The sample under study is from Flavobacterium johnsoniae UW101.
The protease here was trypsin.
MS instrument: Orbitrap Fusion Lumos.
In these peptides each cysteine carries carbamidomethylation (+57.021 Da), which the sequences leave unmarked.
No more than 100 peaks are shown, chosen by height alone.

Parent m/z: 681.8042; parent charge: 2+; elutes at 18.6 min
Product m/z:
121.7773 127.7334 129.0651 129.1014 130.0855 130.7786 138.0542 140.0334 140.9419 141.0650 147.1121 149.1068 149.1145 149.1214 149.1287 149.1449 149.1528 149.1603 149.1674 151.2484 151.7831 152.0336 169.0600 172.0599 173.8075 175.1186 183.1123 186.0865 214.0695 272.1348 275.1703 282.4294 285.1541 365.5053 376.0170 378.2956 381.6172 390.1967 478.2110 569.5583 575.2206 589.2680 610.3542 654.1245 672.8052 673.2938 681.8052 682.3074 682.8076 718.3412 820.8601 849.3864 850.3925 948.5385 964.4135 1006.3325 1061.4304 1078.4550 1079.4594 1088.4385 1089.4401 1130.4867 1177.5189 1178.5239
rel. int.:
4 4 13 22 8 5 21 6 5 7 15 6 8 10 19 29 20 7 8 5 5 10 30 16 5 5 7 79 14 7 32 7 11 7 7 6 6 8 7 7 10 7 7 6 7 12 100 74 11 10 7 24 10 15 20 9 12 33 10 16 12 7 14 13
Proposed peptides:
1) GQVNDMGDRN[+0.9840]GAK (almost certain, 99%)
Modifications: deamidation on N10
Precursor mass error: -4.1 ppm
Backbone bonds with an ion: 8 of 12
From protein: Elongation factor G (fusA, A5FMY3)
Location: 652-664
Species: Flavobacterium johnsoniae
Residues whose order the peaks leave open: G1-Q2, G7-R9, G11-A12
Annotation: 129.0651 internal GA; 129.1014 y1-H2O; 130.0855 y1-NH3; 147.1121 y1; 169.0600 b2-NH3; 186.0865 b2; 272.1348 internal DR; 275.1703 y3; 285.1541 b3; 390.1967 y4; 589.2680 y11++; 672.8052 precursor-H2O++; 673.2938 precursor-NH3++; 681.8052 precursor++; 682.3074 precursor++ M+1; 682.8076 precursor++ M+2; 718.3412 y7; 849.3864 y8; 850.3925 y8 M+1; 964.4135 y9; 1061.4304 y10-NH3; 1078.4550 y10; 1079.4594 y10 M+1; 1088.4385 b10; 1089.4401 b10 M+1; 1177.5189 y11; 1178.5239 y11 M+1